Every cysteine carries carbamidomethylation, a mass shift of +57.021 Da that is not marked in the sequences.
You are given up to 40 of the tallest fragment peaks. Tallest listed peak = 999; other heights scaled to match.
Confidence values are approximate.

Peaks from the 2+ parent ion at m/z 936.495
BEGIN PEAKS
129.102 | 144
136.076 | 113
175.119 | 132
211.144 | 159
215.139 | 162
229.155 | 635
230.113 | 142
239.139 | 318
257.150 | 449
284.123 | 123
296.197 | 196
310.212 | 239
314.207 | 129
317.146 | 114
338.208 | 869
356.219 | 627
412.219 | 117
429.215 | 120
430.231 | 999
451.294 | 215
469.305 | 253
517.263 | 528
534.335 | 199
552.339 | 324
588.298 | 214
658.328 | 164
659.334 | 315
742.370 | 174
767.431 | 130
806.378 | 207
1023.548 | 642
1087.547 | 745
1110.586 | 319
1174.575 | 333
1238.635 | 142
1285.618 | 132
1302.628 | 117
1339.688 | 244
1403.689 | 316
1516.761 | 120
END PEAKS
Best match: Q[+0.9840]ILLTQSPAIMSASPGQ[+0.9840]K
Posterior probability: 99%
Calculated mass: 1870.9710 Da
Share of listed intensity explained: 60%
Residues the ladder does not order: Q1-L3, P8-I10, M11-S12, P15-K18
Marked peaks:
y4 430.231
b3-H2O 338.208
y11 1087.547
b3 356.219
y5 517.263
y12 1174.575
b5-H2O 552.339
y14 1403.689
b4 469.305
b4-H2O 451.294
y6 588.298
y8 806.378
a2 215.139
y1-H2O 129.102
int(TQ) 230.113
y13-NH3 1285.618
b7-H2O 767.431
int(PGQ[+0.9840]) 284.123
y15 1516.761
y13 1302.628
y4-H2O 412.219
int(TQS) 317.146

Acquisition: Conditions of this sample: organism: Mus musculus; material: G1E-ΔEnh cells, anti-HA pulldown. The data come from Q Exactive.